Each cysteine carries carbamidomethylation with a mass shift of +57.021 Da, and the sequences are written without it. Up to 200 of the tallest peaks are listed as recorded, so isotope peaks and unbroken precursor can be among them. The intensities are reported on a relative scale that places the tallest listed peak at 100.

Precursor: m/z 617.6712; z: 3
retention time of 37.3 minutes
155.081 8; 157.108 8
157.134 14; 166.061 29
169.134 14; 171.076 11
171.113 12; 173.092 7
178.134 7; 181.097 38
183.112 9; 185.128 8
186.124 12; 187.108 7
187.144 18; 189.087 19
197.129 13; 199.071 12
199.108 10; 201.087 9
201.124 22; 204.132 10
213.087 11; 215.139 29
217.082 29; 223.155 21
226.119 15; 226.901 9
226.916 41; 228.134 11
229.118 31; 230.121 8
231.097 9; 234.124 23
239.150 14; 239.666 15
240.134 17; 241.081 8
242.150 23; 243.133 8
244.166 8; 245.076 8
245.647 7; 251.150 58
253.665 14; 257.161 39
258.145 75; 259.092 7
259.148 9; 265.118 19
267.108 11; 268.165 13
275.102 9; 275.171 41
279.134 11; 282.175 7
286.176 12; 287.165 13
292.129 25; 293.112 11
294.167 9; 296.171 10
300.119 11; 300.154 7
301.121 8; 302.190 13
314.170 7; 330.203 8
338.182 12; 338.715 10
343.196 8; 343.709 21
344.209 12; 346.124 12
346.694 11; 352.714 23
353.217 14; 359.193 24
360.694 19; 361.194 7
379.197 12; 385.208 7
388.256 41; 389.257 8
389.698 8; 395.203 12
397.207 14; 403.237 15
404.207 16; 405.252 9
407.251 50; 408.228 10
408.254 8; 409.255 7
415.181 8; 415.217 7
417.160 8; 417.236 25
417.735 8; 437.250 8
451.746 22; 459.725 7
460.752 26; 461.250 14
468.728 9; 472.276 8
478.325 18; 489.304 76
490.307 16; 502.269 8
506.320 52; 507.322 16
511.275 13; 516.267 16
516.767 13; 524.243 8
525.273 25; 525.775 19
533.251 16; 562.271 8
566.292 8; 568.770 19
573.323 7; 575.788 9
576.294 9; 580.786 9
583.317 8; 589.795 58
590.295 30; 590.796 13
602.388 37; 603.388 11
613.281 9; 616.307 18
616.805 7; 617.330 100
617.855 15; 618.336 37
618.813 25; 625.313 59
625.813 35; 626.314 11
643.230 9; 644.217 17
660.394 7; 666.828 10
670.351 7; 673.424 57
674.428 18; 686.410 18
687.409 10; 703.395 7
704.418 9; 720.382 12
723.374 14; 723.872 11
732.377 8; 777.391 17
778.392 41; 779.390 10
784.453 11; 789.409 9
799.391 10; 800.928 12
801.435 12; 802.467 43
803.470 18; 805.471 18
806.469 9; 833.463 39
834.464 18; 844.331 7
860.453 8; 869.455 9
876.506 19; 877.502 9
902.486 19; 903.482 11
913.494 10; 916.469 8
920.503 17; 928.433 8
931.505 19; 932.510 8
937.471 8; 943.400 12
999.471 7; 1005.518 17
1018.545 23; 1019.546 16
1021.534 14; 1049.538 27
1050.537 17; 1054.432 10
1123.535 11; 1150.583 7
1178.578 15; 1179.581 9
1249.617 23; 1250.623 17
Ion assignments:
489.30 → y4
258.15 → y2-NH3
625.31 → b11^2+
251.15 → b2
589.80 → b10^2+
673.42 → y6
506.32 → b4
407.25 → b3
802.47 → y7
275.17 → y2
388.26 → y3
833.46 → b7
257.16 → y2-H2O
181.10 → internal-PT-H2O
602.39 → y5
625.81 → b11^2+ iso1
590.30 → b10^2+ iso1
217.08 → internal-ES
215.14 → internal-LT
1049.54 → b9
460.75 → b8^2+
525.27 → b9^2+
417.24 → b7^2+
352.71 → b6^2+
1249.62 → b11
242.15 → internal-LQ
1018.55 → y9
451.75 → b8-H2O^2+
223.16 → a2
343.71 → b6-H2O^2+
189.09 → internal-ES-CO
525.78 → b9^2+ iso1
902.49 → b8-H2O
931.51 → y8
478.33 → a4
686.41 → b6-H2O
805.47 → a7
834.46 → b7 iso1
674.43 → y6 iso1
187.14 → internal-LT-CO
803.47 → y7 iso1
1250.62 → b11 iso1
920.50 → b8
1050.54 → b9 iso1
507.32 → b4 iso1
1019.55 → y9 iso1
516.27 → b9-H2O^2+
490.31 → y4 iso1
1178.58 → b10
353.22 → b6^2+ iso1
723.37 → b13-H2O^2+
169.13 → internal-VP-CO
461.25 → b8^2+ iso1
253.67 → b4^2+
157.13 → internal-AL-CO
590.80 → b10^2+ iso2
302.19 → b5^2+
268.17 → internal-ALT-H2O
197.13 → internal-VP
516.77 → b9-H2O^2+ iso1
801.44 → y14^2+ iso1
346.12 → internal-ESE
800.93 → y14^2+
171.11 → internal-PT-CO
199.07 → internal-ES-H2O
286.18 → internal-ALT
344.21 → b6-H2O^2+ iso1
603.39 → y5 iso1
784.45 → y7-H2O
626.31 → b11^2+ iso2
213.09 → internal-TE-H2O
723.87 → b13-H2O^2+ iso1
903.48 → b8-H2O iso1
408.23 → b7-H2O^2+
687.41 → b6-H2O iso1
199.11 → internal-PT
204.13 → b3^2+
913.49 → y8-H2O
806.47 → a7 iso1
201.09 → internal-EA
294.17 → internal-HR
259.15 → y2-NH3 iso1
704.42 → b6
580.79 → b10-H2O^2+
1179.58 → b10 iso1
869.46 → y15^2+
231.10 → internal-TE
185.13 → internal-AL
417.74 → b7^2+ iso1
860.45 → y15-H2O^2+
343.20 → internal-TLQ
415.18 → internal-PTES
472.28 → y4-NH3
732.38 → b13^2+
408.25 → b3 iso1
932.51 → y8 iso1
417.16 → internal-SEEA
389.26 → y3 iso1
241.08 → internal-EE-H2O
1150.58 → a10
173.09 → internal-EA-CO
415.22 → internal-EALT
314.17 → internal-EAL
259.09 → internal-EE
Best match: LHRVPTESEEALTLQK - high
Precursor error: +1.1 ppm | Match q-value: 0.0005

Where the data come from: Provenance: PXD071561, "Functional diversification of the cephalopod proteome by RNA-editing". Sample origin: Doryteuthis pealeii. Enzyme used for proteolysis: trypsin. The spectra come from Orbitrap Exploris 480, and fragmentation was by HCD.